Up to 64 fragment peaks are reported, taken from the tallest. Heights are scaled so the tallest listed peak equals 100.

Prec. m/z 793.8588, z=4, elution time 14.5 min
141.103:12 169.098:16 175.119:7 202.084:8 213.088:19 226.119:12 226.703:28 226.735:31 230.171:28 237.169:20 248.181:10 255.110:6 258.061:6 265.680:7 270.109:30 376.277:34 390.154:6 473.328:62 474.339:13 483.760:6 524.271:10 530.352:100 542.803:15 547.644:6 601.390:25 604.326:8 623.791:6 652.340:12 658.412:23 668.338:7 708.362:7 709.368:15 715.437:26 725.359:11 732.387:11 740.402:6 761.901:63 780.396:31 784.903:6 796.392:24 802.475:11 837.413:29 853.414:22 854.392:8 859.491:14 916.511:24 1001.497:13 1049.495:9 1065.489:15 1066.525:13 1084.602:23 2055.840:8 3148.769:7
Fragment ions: 141.103 = internal-PA-CO; 169.098 = internal-PA; 202.084 = internal-GGS; 213.088 = internal-PD; 226.119 = internal-AGP; 230.171 = cleaved tag; 237.169 = y2 2+; 265.680 = y3 2+; 270.109 = internal-GPD; 376.277 = y1; 473.328 = y2; 474.339 = y2 isotope; 524.271 = b2; 530.352 = y3; 542.803 = y11 2+; 601.390 = y4; 652.340 = b3; 658.412 = y5; 708.362 = y14 2+; 709.368 = b4; 715.437 = y6; 780.396 = b5; 802.475 = y7; 837.413 = b6; 859.491 = y8; 916.511 = y9; 1049.495 = b8; 1084.602 = y11
Interpretation: (+229.16)-MYQGAGPDM(+15.99)GGAGGM(+15.99)DDDTPAGGSGGAGPK(+229.16), probability 70% / (+229.16)-M(+15.99)YQGAGPDM(+15.99)GGAGGMDDDTPAGGSGGAGPK(+229.16), probability 10% / (+229.16)-M(+15.99)YQGAGPDMGGAGGM(+15.99)DDDTPAGGSGGAGPK(+229.16), probability 10%
The site of the modification is ambiguous.
Neutral mass: 3171.406 Da

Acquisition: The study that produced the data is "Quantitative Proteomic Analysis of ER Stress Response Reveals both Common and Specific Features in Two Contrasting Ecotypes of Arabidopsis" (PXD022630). Taxonomy: Arabidopsis thaliana. Sample details: material: whole seedlings. Digest: trypsin. Fragmentation: HCD; instrument: Q Exactive.